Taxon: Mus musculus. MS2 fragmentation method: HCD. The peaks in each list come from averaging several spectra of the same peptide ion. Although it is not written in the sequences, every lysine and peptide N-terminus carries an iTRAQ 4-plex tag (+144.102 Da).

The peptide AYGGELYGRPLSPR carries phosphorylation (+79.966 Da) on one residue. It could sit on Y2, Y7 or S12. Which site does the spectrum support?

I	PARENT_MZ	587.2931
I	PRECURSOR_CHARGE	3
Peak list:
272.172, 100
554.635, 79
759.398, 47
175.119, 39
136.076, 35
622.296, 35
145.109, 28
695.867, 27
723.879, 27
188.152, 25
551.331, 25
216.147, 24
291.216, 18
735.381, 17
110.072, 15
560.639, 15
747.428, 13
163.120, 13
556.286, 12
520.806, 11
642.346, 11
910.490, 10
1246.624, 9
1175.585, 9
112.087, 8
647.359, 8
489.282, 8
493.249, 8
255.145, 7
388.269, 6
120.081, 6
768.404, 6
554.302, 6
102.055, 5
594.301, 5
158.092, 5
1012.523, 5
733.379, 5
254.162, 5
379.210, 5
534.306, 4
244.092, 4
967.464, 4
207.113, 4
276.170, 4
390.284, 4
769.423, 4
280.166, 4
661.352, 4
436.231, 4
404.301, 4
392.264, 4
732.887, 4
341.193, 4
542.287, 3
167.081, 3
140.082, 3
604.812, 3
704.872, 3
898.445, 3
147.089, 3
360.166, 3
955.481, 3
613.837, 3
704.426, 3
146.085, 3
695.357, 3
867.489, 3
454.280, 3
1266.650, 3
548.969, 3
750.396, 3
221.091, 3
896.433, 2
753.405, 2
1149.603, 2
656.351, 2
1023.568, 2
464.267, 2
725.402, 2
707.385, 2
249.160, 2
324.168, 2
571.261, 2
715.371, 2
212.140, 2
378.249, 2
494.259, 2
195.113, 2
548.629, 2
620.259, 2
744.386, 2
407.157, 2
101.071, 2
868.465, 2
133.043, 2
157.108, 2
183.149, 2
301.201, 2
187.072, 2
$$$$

b9^2 at 556.286, b10^2 at 604.812 and b11^2 at 661.352 can be explained by S12 but not by Y7. Compatible with b9^2 at 556.286, b5 at 622.296 and b6 at 735.381: S12. Not compatible: Y2. The modification is assigned to S12: AYGGELYGRPLS[Phospho]PR.

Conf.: firm
Peak assignments:
  102.06 imm E
  112.09 imm R-17
  136.08 imm Y
  145.11 cleaved tag
  157.11 y1-18
  158.09 y1-17
  175.12 y1
  187.07 int. GE
  188.15 a1
  216.15 b1
  221.09 int. YG
  244.09 int. GGE
  254.16 y2-18
  255.15 y2-17
  272.17 y2
  276.17 y5-98^2
  341.19 y3-98
  379.21 b2
  407.16 int. YGGE
  436.23 b3
  454.28 y4-98
  464.27 y8-98^2
  493.25 b4
  494.26 b4 iso1
  520.81 y9-98^2
  551.33 y5-98
  554.64 prec-98^3
  556.29 b9^2
  594.30 a5
  604.81 b10^2
  613.84 y11-98^2
  622.30 b5
  642.35 y12-98^2
  661.35 b11^2
  695.87 b12-98^2
  707.39 a6
  723.88 y13-98^2
  735.38 b6
  744.39 b13-98^2
  898.45 b7